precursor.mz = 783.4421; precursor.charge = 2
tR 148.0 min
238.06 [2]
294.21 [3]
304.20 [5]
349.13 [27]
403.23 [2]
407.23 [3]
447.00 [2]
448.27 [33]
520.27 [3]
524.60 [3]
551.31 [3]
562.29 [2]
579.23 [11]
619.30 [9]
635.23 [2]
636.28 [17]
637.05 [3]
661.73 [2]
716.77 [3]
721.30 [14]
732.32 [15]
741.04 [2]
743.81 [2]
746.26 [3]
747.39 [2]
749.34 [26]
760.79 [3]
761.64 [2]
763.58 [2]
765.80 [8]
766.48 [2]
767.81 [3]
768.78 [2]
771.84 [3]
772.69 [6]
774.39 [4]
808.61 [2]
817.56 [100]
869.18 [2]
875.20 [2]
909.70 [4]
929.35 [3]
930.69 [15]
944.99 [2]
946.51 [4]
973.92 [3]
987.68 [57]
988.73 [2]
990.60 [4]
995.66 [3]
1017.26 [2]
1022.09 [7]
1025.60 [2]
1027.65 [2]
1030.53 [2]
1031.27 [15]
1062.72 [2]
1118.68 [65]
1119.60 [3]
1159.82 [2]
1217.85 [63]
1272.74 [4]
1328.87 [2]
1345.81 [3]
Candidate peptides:
* (+57.02)-YQVMGIPSLLIFK [75%]
* anything else [25%]
Precursor neutral mass: 1564.870 Da
Annotated peaks:
ion	m/z
y2	294.21
b2	349.13
y3	407.23
b3	448.27
y4	520.27
a4	551.31
b4-17	562.29
b4	579.23
b5-17	619.30
b5	636.28
b6-17	732.32
b6	749.34
y7	817.56
y8	930.69
y9	987.68
y9 13C	988.73
y10	1118.68
y10 13C	1119.60
y11	1217.85
b11	1272.74
y12-17	1328.87
y12	1345.81

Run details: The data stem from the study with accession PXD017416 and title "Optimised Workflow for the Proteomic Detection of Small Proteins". The sample material stems from Bacillus subtilis subsp. subtilis str. 168. Conditions of this sample: strain: 168 trp+; material: cells; extract: Lys-C digest; method: LTQ Orbitrap Elite, CID. Fragmentation = CID. The fragment scans are low resolution (about ±0.5 m/z).